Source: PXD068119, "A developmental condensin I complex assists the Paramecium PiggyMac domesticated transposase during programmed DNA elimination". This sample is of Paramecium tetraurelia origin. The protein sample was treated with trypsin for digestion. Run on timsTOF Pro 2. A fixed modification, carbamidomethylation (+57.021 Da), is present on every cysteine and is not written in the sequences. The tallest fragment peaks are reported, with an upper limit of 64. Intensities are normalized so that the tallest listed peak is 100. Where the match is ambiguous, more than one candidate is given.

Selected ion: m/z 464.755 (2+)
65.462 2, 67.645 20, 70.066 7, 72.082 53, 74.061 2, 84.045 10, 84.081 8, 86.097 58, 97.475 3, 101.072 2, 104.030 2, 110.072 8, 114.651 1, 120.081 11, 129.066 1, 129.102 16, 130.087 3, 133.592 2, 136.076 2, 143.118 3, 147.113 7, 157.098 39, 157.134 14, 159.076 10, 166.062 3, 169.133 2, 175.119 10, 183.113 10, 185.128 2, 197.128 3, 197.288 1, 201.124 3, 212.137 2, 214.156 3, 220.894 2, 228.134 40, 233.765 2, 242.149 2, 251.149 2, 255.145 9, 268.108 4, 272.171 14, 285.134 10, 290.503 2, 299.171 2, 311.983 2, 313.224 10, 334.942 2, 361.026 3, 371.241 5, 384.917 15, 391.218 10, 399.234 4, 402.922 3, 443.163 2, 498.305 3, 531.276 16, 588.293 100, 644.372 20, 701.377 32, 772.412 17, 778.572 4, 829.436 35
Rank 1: VGALGCVPR 0.99
Monoisotopic mass: 927.4960 Da; Matched intensity: 69%; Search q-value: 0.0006; Precursor neutral mass: 927.495 Da; Residues the ladder does not order: none
Matched peaks: 70.066 = immonium P, 72.082 = immonium V, 86.097 = immonium L/I, 101.072 = int. GA-CO, 129.066 = int. GA, 129.102 = a2, 157.098 = b2, 157.134 = int. AL-CO, 169.133 = int. VP-CO, 175.119 = y1, 185.128 = int. AL, 197.128 = int. VP, 228.134 = b3, 242.149 = int. GAL, 255.145 = y2-NH3, 272.171 = y2, 299.171 = int. GALG, 371.241 = y3, 531.276 = y4, 588.293 = y5, 701.377 = y6, 772.412 = y7, 829.436 = y8